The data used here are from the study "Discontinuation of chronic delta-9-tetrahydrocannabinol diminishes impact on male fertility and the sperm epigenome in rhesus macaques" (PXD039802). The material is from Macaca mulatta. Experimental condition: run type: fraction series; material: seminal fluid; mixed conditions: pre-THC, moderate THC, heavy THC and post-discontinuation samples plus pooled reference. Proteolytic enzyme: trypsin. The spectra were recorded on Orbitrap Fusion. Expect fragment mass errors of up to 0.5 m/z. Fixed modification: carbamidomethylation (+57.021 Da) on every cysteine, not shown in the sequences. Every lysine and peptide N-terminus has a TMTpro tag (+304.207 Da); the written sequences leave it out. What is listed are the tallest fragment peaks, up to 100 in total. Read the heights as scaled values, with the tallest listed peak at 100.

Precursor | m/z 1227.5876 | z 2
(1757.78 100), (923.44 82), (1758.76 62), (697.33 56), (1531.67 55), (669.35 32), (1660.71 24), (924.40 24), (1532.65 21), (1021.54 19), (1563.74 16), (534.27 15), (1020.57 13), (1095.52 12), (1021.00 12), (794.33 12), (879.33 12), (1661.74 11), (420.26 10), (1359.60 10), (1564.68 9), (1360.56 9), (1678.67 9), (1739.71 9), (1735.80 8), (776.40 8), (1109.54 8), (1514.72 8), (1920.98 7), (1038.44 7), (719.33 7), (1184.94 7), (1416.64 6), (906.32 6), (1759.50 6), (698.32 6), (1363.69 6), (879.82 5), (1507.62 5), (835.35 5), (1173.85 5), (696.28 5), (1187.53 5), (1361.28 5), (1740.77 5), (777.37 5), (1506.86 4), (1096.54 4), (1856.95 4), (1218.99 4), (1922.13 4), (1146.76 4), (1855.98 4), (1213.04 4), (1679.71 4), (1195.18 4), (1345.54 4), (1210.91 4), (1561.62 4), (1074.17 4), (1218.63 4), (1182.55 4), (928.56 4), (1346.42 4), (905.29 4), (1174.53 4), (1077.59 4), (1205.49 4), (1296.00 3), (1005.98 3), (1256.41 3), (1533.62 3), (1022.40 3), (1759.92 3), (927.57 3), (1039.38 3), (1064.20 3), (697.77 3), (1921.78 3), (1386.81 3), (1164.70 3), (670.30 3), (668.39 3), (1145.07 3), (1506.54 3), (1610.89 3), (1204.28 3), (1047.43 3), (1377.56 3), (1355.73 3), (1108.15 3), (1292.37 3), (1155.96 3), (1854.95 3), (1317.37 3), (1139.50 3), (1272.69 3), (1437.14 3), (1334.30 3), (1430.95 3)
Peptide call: DNYPPGFSYADFGPQFTAR
Confidence: very strong
Mods: only the fixed ones
Chemical formula: C108[13C]7H157N25[15N]2O33
Theoretical neutral mass: 2453.1613 Da
Precursor error: -0.3 ppm
Share of listed intensity explained: 72%
Bond coverage: 12 of 18
Order not fixed by the main ion series: G6-F7, P14-R19
Annotation: b1+ at 420.26, b2+ at 534.27, a3+ at 669.35, b3+ at 697.33, y6+ at 719.33, b4+ at 794.33, y16++ at 879.33, y8+ at 923.44, y8+ 13C at 924.40, y9-NH3+ at 1021.54, y9-NH3+ 13C at 1022.40, y9+ at 1038.44, y9+ 13C at 1039.38, b7-H2O+ at 1077.59, b7+ at 1095.52, b7+ 13C at 1096.54, y10+ at 1109.54, b8+ at 1182.55, p-H2O++ at 1218.63, y11+ at 1272.69, b9+ at 1345.54, b9+ 13C at 1346.42, y12+ at 1359.60, y12+ 13C at 1360.56, b10+ at 1416.64, b11-NH3+ at 1514.72, b11+ at 1531.67, b11+ 13C at 1532.65, y14+ at 1563.74, y14+ 13C at 1564.68, y15+ at 1660.71, b12+ at 1678.67, b12+ 13C at 1679.71, b13+ at 1735.80, y16-H2O+ at 1739.71, y16+ at 1757.78, y16+ 13C at 1758.76, y17+ at 1920.98, y17+ 13C at 1921.78